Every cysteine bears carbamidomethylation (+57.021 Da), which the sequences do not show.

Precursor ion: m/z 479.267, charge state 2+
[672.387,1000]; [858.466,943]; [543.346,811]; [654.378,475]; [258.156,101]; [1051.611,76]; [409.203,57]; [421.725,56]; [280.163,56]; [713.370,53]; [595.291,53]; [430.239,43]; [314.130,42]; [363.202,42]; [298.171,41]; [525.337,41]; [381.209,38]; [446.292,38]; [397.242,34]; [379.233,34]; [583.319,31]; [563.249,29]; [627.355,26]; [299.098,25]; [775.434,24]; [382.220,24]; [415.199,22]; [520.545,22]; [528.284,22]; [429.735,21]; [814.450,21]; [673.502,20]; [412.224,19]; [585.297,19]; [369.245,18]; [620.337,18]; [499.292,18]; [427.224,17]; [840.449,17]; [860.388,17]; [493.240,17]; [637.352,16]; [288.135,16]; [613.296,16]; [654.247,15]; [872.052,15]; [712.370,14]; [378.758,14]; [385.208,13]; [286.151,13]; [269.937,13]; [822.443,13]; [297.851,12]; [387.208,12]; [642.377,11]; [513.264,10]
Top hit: VWEPSLVK - 0.98
Monoisotopic mass: 956.5331 Da; Backbone bonds with an ion: 5 of 7; Protein's organism: Periconia digitata; Neutral mass: 956.519 Da; Termini: one end was not made by the enzyme; Residues the ladder does not order: S5-L6, V7-K8
Peak annotations: 258.156 (a2), 280.163 (internal PSL-H2O), 286.151 (b2), 298.171 (internal PSL), 314.130 (internal EPS), 387.208 (a3), 397.242 (internal PSLV), 415.199 (b3), 429.735 (y7++), 446.292 (y4), 525.337 (y5-H2O), 543.346 (y5), 654.378 (y6-H2O), 672.387 (y6), 712.370 (b6), 840.449 (y7-H2O), 858.466 (y7)

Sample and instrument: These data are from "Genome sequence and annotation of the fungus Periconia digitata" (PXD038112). The sample was sourced from Periconia digitata. Sample details: strain: Y3 (CNCM I-4278); material: mycelium. The digestion used trypsin. For these measurements the instrument was timsTOF Pro.